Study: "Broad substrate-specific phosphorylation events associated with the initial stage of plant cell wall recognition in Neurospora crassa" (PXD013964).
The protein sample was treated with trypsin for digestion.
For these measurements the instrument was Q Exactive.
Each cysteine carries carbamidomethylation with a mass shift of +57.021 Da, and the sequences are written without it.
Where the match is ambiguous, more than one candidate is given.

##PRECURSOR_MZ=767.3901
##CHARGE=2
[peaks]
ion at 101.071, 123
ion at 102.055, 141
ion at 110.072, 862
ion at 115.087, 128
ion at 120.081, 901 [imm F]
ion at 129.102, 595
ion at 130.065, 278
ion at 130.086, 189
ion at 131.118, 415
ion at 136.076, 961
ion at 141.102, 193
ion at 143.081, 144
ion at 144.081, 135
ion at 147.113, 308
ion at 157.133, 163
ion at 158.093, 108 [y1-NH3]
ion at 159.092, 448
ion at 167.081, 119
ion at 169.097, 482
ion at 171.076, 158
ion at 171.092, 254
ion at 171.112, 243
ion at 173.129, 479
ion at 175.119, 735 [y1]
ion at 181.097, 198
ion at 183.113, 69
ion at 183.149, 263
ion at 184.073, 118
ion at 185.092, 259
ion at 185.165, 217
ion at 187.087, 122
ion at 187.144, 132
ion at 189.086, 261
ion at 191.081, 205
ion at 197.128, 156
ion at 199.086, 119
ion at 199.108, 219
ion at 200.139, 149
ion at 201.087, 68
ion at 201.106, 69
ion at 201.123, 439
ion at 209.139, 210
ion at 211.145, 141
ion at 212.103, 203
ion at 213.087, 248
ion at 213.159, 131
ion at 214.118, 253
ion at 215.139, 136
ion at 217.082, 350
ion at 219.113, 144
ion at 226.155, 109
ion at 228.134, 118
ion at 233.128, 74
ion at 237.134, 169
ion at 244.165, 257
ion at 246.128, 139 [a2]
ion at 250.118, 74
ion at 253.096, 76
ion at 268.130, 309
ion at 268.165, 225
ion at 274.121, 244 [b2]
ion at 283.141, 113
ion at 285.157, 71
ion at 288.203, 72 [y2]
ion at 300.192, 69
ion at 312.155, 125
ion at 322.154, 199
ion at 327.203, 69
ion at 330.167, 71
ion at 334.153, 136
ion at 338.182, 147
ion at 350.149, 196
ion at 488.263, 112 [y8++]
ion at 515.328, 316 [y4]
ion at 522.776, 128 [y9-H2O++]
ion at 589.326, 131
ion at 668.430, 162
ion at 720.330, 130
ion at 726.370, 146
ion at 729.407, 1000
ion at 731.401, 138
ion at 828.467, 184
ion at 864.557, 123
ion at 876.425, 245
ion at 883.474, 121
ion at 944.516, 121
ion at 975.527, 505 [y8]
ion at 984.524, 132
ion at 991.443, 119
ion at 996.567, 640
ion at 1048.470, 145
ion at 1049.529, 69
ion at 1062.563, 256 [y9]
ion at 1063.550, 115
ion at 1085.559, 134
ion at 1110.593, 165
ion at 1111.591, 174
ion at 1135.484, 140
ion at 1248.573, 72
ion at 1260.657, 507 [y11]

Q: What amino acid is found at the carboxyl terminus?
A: Arginine (R).

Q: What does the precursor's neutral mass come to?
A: Applying (m/z − 1.00728) × 2 yields 1532.766 Da.

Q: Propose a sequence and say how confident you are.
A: ICPTSPTFDNLIR
ID confidence: 99%
Runners-up: none in contention